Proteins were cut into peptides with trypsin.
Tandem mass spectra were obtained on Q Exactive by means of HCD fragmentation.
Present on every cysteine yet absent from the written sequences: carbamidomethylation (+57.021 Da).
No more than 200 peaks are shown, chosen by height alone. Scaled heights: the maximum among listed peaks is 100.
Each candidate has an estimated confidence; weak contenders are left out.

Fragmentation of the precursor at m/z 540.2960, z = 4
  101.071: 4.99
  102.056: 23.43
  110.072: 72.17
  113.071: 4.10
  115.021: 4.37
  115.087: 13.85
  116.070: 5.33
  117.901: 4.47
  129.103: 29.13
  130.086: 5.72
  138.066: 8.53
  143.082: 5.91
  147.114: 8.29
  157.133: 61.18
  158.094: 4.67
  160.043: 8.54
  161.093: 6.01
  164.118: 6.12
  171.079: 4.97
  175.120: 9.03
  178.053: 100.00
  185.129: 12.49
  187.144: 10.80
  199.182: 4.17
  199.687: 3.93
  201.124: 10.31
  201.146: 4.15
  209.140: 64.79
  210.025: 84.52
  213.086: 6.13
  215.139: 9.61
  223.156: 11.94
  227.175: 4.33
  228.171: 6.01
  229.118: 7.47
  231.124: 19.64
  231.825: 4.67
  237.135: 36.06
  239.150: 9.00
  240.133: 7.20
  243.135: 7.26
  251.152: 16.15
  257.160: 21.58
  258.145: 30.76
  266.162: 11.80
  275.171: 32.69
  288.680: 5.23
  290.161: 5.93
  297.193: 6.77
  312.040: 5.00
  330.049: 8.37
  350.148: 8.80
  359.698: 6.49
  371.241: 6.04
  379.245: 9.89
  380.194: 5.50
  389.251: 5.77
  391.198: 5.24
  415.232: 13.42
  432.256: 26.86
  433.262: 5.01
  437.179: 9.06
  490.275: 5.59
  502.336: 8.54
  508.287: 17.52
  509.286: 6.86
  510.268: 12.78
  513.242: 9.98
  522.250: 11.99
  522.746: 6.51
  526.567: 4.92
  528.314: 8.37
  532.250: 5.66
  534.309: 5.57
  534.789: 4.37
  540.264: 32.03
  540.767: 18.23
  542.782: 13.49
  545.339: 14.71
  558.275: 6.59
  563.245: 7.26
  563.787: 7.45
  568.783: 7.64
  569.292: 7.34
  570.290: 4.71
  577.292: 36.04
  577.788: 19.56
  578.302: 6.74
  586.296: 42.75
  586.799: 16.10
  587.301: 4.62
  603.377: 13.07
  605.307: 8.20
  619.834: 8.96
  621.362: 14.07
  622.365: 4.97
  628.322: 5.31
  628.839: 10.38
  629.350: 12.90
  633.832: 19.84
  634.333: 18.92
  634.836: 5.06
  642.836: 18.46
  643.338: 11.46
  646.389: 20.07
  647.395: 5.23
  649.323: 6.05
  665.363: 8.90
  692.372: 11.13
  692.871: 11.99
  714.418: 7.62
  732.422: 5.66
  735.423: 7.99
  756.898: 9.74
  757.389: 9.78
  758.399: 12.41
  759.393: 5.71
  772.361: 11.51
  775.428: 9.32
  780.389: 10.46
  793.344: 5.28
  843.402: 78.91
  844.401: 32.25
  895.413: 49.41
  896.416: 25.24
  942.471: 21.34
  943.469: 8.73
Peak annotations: immonium Q = 101.07; immonium E = 102.06; immonium H = 110.07; y1-H2O = 129.10; y1-NH3 = 130.09; y1 = 147.11; y2-H2O = 257.16; y2-NH3 = 258.15; b2 = 266.16; y2 = 275.17; int PDH = 350.15; b6-NH3 2+ = 359.70; b3 = 379.25; int HLE = 380.19; b10 3+ = 391.20; y3-NH3 = 415.23; y3 = 432.26; y3 isotope = 433.26; int PDHS = 437.18; b4-H2O = 490.28; b4 = 508.29; b4 isotope = 509.29; y4-NH3 = 528.31; b9 2+ = 542.78; y4 = 545.34; b10-H2O 2+ = 577.29; b10-H2O 2+ isotope = 577.79; b10 2+ = 586.30; b10 2+ isotope = 586.80; b10 2+ 2nd isotope = 587.30; b5 = 621.36; b5 isotope = 622.37; b11-H2O 2+ = 633.83; b11-H2O 2+ isotope = 634.33; b11-H2O 2+ 2nd isotope = 634.84; b11 2+ = 642.84; b11 2+ isotope = 643.34; y5 = 646.39; y5 isotope = 647.40; b12 2+ = 692.37; b12 2+ isotope = 692.87; b6 = 735.42; b13 2+ = 756.90; y6-NH3 = 758.40; y6 = 775.43
Rank 1: KHLEINPDHSIVETLR(+0.98)QK (good, 90%)
Molecular formula: C94H156N28O30 | Calculated monoisotopic mass: 2157.1542 Da | Precursor mass error: +0.3 ppm | Matched intensity: 38% | Cleavages seen: 14 of 17 | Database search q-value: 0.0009 | Precursor neutral mass: 2157.155 Da | Stretches of unproven order: K1-H2, P7-H9